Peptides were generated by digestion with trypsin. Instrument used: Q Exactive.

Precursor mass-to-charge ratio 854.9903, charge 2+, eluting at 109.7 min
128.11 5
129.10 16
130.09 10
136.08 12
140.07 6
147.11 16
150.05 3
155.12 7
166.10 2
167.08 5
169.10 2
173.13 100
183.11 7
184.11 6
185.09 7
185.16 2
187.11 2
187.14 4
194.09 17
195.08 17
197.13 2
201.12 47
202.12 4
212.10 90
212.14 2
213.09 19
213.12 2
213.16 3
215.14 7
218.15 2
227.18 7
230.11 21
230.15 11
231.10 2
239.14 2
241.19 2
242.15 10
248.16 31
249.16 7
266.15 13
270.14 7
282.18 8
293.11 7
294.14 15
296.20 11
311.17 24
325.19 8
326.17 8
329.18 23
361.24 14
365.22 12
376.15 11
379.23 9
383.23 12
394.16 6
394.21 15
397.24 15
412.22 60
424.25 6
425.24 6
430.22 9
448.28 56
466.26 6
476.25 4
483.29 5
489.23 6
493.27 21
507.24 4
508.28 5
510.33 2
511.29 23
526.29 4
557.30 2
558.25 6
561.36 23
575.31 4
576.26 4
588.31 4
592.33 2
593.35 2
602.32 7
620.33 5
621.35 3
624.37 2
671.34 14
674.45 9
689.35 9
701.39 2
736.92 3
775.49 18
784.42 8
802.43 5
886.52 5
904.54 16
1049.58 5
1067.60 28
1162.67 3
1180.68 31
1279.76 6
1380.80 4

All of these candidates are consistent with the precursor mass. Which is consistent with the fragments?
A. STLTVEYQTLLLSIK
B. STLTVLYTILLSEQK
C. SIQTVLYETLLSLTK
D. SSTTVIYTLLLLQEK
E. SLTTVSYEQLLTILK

Choose C, SIQTVLYETLLSLTK. Matched b and y ions: 1 for A, 1 for B, 14 for C, 1 for D and 2 for E.

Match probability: 99%
Ion assignments: y1-H2O at 129.10, y1-NH3 at 130.09, immonium Y at 136.08, y1 at 147.11, a2 at 173.13, b2-H2O at 183.11, int. VL-CO at 185.16, int. TL-CO at 187.14, int. TL-H2O at 197.13, b2 at 201.12, int. QT-CO at 202.12, int. QT-H2O at 212.10, int. ET-H2O at 213.09, int. VL at 213.16, int. TL at 215.14, int. LL at 227.18, int. QT at 230.11, y2-H2O at 230.15, int. ET at 231.10, int. IQ at 242.15, y2 at 248.16, int. YE at 293.11, b3-H2O at 311.17, b3 at 329.18, y3 at 361.24, int. YET-H2O at 376.15, int. YET at 394.16, b4-H2O at 412.22, y4 at 448.28, int. LYET at 507.24, b5-H2O at 511.29, y5 at 561.36, b6-H2O at 624.37, y6 at 674.45, y7 at 775.49, y8-H2O at 886.52, y8 at 904.54, y9-H2O at 1049.58, y9 at 1067.60, y10-H2O at 1162.67, y10 at 1180.68, y11 at 1279.76, y12 at 1380.80